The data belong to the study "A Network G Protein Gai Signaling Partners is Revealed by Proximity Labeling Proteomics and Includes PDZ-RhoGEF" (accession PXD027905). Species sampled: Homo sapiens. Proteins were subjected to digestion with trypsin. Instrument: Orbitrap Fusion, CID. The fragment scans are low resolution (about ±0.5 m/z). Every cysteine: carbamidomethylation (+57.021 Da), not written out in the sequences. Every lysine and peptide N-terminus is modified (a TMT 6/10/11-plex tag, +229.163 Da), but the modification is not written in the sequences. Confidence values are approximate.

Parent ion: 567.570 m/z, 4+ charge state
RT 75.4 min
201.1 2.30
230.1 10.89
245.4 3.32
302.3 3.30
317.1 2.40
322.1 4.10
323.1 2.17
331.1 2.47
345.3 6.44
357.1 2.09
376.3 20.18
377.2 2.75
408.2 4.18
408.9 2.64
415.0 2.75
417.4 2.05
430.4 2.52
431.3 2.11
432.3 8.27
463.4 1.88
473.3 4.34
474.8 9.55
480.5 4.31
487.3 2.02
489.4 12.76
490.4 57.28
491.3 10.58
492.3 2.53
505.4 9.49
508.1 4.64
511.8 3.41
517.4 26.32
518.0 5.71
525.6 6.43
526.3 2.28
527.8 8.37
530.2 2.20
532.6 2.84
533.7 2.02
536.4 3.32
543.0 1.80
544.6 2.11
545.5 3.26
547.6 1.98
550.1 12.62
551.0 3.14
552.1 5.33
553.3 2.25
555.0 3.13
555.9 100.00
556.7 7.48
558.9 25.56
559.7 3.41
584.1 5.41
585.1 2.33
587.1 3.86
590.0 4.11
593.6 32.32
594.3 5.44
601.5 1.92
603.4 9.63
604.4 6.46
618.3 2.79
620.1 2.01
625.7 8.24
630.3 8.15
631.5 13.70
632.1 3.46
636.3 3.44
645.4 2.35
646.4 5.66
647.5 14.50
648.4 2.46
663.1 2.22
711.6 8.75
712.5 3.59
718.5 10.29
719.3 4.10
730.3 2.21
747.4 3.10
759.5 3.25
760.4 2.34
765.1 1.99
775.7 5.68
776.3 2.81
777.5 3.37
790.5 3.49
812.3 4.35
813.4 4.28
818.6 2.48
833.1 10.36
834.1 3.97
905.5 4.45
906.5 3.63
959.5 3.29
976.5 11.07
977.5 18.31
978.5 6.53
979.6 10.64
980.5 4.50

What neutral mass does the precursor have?
2266.251 Da, where the mass equals 4 times (m/z − 1.00728).

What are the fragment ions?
[(345.3, "b1"), (376.3, "y1"), (377.2, "y1 13C"), (474.8, "b8^3"), (490.4, "y2"), (491.3, "y2 13C"), (517.4, "b9^3"), (555.9, "b10^3"), (593.6, "b11^3"), (603.4, "y3"), (631.5, "b12^3"), (647.5, "b7^2"), (711.6, "b8^2"), (718.5, "y4"), (719.3, "y4 13C"), (833.1, "b10^2")]

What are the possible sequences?
DLKPHEDQQDINK, 0.99

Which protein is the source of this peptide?
Erbin (ERBIN, Q96RT1), residues 517 to 529.

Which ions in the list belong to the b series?
b1, b7, b8, b9, b10, b11 and b12.

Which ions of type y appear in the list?
y1, y2, y3 and y4.

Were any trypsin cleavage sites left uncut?
Count: 0.